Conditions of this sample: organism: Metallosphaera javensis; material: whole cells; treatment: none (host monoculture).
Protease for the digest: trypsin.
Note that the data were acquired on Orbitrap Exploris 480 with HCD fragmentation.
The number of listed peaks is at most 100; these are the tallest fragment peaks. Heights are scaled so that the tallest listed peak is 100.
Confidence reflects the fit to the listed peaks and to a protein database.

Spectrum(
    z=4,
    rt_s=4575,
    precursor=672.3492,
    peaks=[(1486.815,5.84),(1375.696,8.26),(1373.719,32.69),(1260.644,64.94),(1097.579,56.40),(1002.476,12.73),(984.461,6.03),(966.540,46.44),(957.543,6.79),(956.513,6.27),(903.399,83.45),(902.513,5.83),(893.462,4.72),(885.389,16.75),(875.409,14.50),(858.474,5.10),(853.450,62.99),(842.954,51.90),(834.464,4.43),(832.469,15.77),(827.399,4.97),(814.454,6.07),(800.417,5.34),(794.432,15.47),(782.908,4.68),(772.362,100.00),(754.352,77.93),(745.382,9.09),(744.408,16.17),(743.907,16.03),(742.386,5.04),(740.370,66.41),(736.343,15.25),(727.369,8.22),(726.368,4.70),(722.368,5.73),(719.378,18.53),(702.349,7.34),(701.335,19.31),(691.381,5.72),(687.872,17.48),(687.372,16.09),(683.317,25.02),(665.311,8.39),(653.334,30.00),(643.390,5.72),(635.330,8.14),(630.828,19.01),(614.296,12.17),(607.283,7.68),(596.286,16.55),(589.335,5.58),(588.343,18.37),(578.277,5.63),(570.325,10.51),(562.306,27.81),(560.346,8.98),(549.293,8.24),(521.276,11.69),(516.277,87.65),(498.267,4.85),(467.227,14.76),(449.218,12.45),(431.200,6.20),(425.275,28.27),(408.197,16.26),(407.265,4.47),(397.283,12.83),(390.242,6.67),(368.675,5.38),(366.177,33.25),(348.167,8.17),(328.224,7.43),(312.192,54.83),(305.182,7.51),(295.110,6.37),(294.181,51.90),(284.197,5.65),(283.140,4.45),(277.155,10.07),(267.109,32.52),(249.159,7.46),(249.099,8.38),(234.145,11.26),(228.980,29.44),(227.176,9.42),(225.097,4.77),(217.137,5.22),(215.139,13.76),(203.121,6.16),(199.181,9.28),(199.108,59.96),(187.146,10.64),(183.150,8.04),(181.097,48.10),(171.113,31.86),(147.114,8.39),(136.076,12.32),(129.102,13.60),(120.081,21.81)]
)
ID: EHVTFSAMVPTILYMILSHPNASK
Chance of being right: 0.99
Elemental formula: C122H192N30O34S2 | Theoretical neutral mass: 2685.3659 Da | Mass error: +0.7 ppm | Backbone bonds with an ion: 21 of 23 | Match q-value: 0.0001 | Precursor neutral mass: 2685.368 Da | Residues the ladder does not order: E1-H2, P20-N21
Matched peaks:
120.081 → immonium F
129.102 → y1-H2O
136.076 → immonium Y
147.114 → y1
171.113 → PT-CO internal
181.097 → PT-H2O internal
187.146 → TI-CO internal
199.108 → PT internal
199.181 → IL-CO internal
215.139 → TI internal
225.097 → SH internal
227.176 → IL internal
234.145 → y2
249.099 → b2-H2O
249.159 → LY-CO internal
267.109 → b2
277.155 → LY internal
283.140 → PNA internal
294.181 → PTI-H2O internal
295.110 → YM internal
305.182 → y3
312.192 → PTI internal
328.224 → TIL internal
348.167 → b3-H2O
366.177 → b3
390.242 → ILY internal
408.197 → LYM internal
425.275 → PTIL internal
449.218 → b4-H2O
467.227 → b4
498.267 → y5-H2O
516.277 → y5
521.276 → ILYM internal
549.293 → y10^2
562.306 → y15^3
588.343 → PTILY internal
596.286 → b5-H2O
614.296 → b5
630.828 → y11^2
635.330 → y6-H2O
653.334 → y6
683.317 → b6-H2O
687.372 → y12^2
687.872 → y12^2 M+1
701.335 → b6
719.378 → PTILYM internal
722.368 → y7-H2O
740.370 → y7
743.907 → y13^2
744.408 → y13^2 M+1
754.352 → b7-H2O
772.362 → b7
794.432 → y14^2
842.954 → y15^2
853.450 → y8
875.409 → a8
885.389 → b8-H2O
903.399 → b8
966.540 → y9
984.461 → b9-H2O
1002.476 → b9
1097.579 → y10
1260.644 → y11
1373.719 → y12
1486.815 → y13